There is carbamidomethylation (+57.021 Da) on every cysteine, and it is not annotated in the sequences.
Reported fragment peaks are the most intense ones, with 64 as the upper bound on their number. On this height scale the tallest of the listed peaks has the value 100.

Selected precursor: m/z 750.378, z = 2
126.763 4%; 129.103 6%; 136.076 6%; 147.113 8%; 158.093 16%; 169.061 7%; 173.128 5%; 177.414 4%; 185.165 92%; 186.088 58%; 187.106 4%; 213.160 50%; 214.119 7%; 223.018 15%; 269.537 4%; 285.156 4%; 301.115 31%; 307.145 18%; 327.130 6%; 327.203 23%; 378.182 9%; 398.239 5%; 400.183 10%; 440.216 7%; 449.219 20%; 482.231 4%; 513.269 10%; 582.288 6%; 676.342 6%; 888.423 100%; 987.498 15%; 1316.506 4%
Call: IVNADVPDNLAACK (0.99)
Modified residues: only the fixed ones
Calculated mass: 1498.7450 Da
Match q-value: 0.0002
Neutral mass: 1498.741 Da
Stretches of unproven order: I1-V2, P7-D8, N9-L10
Ions assigned:
* 147.113 = y1
* 307.145 = y2
* 378.182 = y3
* 449.219 = y4
* 676.342 = y6
* 888.423 = y8
* 987.498 = y9
* 213.160 = b2
* 327.203 = b3
* 398.239 = b4
* 513.269 = b5
* 129.103 = y1-H2O
* 185.165 = a2
* 158.093 = NA-CO internal
* 186.088 = NA internal
* 214.119 = VN internal
* 285.156 = VNA internal
* 301.115 = NAD internal
* 327.130 = PDN internal
* 400.183 = VNAD internal
* 440.216 = PDNL internal
* 582.288 = PDNLAA internal

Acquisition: The sample was taken from Sordaria macrospora. Conditions of this sample: material: mycelium, biotin affinity-enriched proteins; medium: Biomalt maize medium. For digestion, trypsin was used. Instrument used: Q Exactive HF. Note that fragments of known charge are reported as if singly charged.